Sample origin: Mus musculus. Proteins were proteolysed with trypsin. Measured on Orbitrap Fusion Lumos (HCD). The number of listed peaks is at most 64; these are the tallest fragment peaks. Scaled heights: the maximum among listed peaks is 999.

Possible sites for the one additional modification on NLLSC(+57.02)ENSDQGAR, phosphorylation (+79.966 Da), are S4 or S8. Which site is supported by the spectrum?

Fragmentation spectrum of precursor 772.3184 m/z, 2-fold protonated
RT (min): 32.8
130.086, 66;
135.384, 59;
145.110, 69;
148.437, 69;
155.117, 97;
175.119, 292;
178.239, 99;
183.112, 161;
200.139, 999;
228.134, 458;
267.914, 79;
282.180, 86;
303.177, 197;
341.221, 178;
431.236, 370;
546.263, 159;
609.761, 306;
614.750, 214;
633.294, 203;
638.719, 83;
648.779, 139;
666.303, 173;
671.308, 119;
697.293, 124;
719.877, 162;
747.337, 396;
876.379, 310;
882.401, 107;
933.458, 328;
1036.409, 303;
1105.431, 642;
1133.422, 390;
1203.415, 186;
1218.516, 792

It is on S4, making the peptide NLLS(+79.97)C(+57.02)ENSDQGAR. Judged by y7 at 747.337, y8 at 876.379 and y9 at 1036.409, the fit is to S4 and not to S8.

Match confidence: secure
Peak assignments:
ion	m/z
y1	175.119
a2	200.139
b2	228.134
y3	303.177
b3	341.221
y4	431.236
y5	546.263
y11-H3PO4 2+	609.761
y6	633.294
y12-H3PO4 2+	666.303
y7	747.337
y8	876.379
y9	1036.409
y10-H3PO4	1105.431
y10	1203.415
y11-H3PO4	1218.516